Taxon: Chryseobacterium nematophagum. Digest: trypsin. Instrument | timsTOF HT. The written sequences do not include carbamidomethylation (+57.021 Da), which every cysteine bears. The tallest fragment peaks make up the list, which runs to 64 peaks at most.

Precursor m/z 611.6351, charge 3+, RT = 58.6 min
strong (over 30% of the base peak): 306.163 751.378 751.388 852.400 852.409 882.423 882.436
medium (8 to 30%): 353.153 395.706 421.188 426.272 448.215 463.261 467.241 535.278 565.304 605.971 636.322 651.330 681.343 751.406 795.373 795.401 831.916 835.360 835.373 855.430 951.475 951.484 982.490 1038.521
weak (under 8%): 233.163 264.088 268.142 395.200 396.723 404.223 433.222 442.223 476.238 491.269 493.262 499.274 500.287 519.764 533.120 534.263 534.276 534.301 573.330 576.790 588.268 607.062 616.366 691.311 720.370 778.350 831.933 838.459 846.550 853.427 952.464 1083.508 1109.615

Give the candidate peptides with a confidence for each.
1. TNHIVWMVGNFLDMR (0.99)

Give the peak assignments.
y(2) 306.163 | b(3) 353.153 | y(3) 421.188 | y(8)-H2O^2 467.241 | y(8)^2 476.238 | b(9)^2 519.764 | y(4) 534.276 | b(5) 565.304 | b(10)^2 576.790 | parent-NH3^3 605.971 | y(5) 681.343 | b(6) 751.388 | y(6)-NH3 778.350 | y(6) 795.373 | y(7)-NH3 835.373 | y(7) 852.400 | b(7) 882.423 | y(8) 951.475 | b(9) 1038.521

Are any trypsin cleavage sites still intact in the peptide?
Count: 0.

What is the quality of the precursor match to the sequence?
The calculated m/z equals 611.6360; accordingly, the error equals -1.5 ppm.

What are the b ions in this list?
b3, b5, b6, b7, b9 and b10.